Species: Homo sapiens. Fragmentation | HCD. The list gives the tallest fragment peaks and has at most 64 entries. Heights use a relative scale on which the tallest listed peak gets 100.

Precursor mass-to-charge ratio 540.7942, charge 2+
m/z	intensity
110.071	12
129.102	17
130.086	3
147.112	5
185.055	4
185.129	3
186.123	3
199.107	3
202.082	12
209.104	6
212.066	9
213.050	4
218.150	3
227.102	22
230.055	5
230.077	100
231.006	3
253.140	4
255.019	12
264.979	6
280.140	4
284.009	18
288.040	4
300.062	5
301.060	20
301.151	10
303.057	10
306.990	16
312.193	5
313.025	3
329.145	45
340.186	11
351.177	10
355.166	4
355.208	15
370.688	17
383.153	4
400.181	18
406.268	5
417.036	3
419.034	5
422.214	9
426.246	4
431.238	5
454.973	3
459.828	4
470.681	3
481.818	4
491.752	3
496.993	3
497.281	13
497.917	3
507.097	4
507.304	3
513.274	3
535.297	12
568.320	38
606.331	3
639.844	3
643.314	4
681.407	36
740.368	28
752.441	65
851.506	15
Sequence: NN[+0.9840]VAIAAAHAK
How sure: 60%
Other contenders: N[+0.9840]NVAIAAAHAK (35%)
Positional isomers that this scan does not fully resolve.
Source protein: Polyamine deacetylase HDAC10 (HDAC10, Q969S8); Position in protein: 148-158; Protein's organism: Homo sapiens
Ion assignments for the first candidate:
110.071	12	imm. H
129.102	17	y1-H2O
130.086	3	y1-NH3
147.112	5	y1
185.055	4	?
185.129	3	int. AI
186.123	3	?
199.107	3	?
202.082	12	a2
209.104	6	int. AH
212.066	9	b2-H2O
213.050	4	b2-NH3
218.150	3	y2
227.102	22	?
230.055	5	?
230.077	100	b2
231.006	3	?
253.140	4	?
255.019	12	?
264.979	6	?
280.140	4	int. AAH
284.009	18	?
288.040	4	?
300.062	5	?
301.060	20	?
301.151	10	a3
303.057	10	?
306.990	16	?
312.193	5	?
313.025	3	?
329.145	45	b3
340.186	11	?
351.177	10	int. AAAH
355.166	4	?
355.208	15	y3
370.688	17	?
383.153	4	b4-NH3
400.181	18	b4
406.268	5	?
417.036	3	?
419.034	5	?
422.214	9	?
426.246	4	y4
431.238	5	?
454.973	3	?
459.828	4	?
470.681	3	?
481.818	4	?
491.752	3	?
496.993	3	?
497.281	13	y5
497.917	3	?
507.097	4	?
507.304	3	?
513.274	3	b5
535.297	12	?
568.320	38	y6
606.331	3	?
639.844	3	?
643.314	4	?
681.407	36	y7
740.368	28	?
752.441	65	y8
851.506	15	y9